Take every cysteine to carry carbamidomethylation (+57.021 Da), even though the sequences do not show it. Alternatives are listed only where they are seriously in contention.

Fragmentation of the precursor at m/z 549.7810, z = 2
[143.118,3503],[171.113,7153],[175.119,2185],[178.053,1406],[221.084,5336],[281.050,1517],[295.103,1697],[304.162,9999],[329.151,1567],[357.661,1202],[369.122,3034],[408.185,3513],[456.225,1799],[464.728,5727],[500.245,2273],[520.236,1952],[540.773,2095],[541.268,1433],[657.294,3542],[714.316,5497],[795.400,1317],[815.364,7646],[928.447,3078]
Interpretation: VALTGHTDER (confident, 99%)
Calculated monoisotopic mass: 1097.5465 Da
Precursor mass error: +0.8 ppm
Intensity explained: 81%
Bond coverage: 8 of 9
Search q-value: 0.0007
Measured neutral mass: 1097.547 Da
Stretches of unproven order: T7-D8
Fragment assignments:
- a2, 143.118
- b2, 171.113
- y1, 175.119
- y2, 304.162
- y5++, 329.151
- y6++, 357.661
- y7++, 408.185
- y8++, 464.728
- y9++, 500.245
- y4, 520.236
- precursor-H2O++, 540.773
- precursor-NH3++, 541.268
- y5, 657.294
- y6, 714.316
- b8, 795.400
- y7, 815.364
- y8, 928.447

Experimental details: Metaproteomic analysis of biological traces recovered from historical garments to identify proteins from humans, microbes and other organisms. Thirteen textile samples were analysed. Sample conditions: material: biological traces on historical clothing; extract: SDS-PAGE single band, trypsin digest. Proteolysis was carried out with trypsin. Data acquired on Orbitrap Astral.